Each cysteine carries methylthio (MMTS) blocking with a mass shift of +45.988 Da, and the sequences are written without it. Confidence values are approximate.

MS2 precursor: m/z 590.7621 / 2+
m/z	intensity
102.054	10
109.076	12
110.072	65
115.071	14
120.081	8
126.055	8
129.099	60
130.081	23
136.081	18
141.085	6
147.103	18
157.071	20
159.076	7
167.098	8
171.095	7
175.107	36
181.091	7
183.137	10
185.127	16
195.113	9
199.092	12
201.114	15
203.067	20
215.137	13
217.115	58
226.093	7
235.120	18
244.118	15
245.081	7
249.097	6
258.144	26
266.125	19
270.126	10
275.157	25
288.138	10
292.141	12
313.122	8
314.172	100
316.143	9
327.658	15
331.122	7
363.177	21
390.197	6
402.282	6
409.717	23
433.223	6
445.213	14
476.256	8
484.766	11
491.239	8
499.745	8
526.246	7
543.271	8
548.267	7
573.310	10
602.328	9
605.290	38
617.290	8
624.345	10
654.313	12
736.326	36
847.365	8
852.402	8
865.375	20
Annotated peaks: 390.197 = y3 | 491.239 = y4 | 548.267 = y5 | 605.290 = y6 | 736.326 = y7 | 865.375 = y8 | 203.067 = b2 | 258.144 = y2-NH3 | 266.125 = y5-NH3++ | 847.365 = y8-H2O | 102.054 = imm. E
Candidate: SDIEMGGTDQK
Match confidence: confident
Mods: none; Monoisotopic mass: 1179.5078 Da; Mass error: +1.6 ppm; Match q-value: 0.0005; Source protein: Tyrosine--tRNA ligase (tyrS, Q9PN27); Residues whose order the peaks leave open: S1-D2, D9-K11

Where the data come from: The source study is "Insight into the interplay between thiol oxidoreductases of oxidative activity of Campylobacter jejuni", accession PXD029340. Material from Campylobacter jejuni subsp. jejuni 81116 was analysed. Conditions of this sample: strain: 81116; genome: CP000814; material: cells; extract: periplasmic proteins (osmotic shock, TCA precipitation); medium: BHI with 5% fetal bovine serum; time: 16-18 h; setting: microaerobic, 37 °C. The enzyme used for digestion was trypsin. The data come from Q Exactive.